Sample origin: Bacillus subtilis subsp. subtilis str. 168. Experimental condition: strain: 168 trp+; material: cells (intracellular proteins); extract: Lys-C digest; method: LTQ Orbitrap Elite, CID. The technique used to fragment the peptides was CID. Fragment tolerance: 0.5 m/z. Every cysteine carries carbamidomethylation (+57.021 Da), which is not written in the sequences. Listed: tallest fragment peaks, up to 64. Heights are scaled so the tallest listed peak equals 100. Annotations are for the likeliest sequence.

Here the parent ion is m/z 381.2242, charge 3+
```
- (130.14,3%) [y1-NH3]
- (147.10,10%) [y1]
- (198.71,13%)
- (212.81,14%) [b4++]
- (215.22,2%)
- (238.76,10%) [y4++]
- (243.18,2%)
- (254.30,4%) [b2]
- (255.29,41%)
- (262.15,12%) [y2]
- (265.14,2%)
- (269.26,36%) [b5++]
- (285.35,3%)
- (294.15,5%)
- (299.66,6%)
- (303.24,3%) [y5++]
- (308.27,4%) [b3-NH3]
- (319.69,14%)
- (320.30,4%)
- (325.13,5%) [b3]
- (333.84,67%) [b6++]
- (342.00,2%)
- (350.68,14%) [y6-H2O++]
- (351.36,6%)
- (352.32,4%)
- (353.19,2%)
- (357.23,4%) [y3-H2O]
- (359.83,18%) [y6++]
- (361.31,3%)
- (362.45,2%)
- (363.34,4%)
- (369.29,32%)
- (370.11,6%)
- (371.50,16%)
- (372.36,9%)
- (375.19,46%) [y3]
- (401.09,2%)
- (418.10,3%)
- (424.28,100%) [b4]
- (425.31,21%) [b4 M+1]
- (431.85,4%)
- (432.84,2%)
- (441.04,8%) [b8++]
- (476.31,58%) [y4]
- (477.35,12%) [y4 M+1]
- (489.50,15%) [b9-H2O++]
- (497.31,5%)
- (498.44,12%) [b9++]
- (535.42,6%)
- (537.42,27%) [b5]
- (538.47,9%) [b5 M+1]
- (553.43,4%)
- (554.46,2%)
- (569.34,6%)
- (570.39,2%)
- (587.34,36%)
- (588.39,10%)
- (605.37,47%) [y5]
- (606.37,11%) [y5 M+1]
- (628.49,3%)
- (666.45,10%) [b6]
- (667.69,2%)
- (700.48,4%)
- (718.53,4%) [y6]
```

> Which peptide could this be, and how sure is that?
* PRAVIETLDK: high, 99%